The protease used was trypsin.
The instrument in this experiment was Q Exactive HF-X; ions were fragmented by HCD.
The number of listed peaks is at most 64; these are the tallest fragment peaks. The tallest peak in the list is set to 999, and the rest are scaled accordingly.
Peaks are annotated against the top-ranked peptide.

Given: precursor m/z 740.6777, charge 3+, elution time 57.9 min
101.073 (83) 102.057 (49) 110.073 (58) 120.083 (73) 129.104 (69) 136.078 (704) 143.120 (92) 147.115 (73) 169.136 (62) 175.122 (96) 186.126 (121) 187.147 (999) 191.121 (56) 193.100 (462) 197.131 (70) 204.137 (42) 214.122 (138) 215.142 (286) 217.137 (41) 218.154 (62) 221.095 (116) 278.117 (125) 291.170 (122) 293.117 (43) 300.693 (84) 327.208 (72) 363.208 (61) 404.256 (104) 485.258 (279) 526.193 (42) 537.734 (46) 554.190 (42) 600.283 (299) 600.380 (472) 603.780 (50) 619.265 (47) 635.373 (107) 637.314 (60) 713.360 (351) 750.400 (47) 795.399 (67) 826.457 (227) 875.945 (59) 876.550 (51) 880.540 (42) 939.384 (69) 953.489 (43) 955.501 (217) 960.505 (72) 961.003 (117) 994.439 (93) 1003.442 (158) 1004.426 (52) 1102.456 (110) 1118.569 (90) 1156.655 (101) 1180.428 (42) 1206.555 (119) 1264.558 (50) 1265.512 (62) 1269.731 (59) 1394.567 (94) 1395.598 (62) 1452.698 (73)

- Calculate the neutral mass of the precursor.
  Computed: 2219.011 Da. Method: (m/z − 1.00728) × 3.

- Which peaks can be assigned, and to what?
  y(1) +R = 175.12, y(3) +YF = 485.26, y(4) +D = 600.28, y(6) +II = 826.46, y(7) +E = 955.50, y(8) +Y = 1118.57, y(11) +GNY = 1452.70, y(16)++ = 1003.44, b(2) +TL = 215.14, b(9) = 939.38, b(10) +Y = 1102.46, b(11) +Y = 1265.51, b(12) +E = 1394.57, y(16)-H2O++ = 994.44, b(2)-H2O = 197.13, a(2) = 187.15, internal-NY = 278.12, internal-YE = 293.12, imm E = 102.06, imm H = 110.07, imm F = 120.08, imm Y = 136.08

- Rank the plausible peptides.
  TLEDDGHGNYYEIIDYFR (high, 99%)

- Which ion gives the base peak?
  Identity of m/z 187.147: a(2) - the first 2 residues (TL), charge 1+, minus CO.

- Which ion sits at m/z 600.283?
  m/z 600.283 represents y(4), namely the last 4 residues (DYFR), charge 1+.

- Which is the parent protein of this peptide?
  Peptidoglycan hydrolase (MX635_13425, A0AAW8RCK6, Carnobacterium divergens), residues 234 to 251; it is shared, with other genes numbering 2.

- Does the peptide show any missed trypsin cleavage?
  Missed cleavages: none.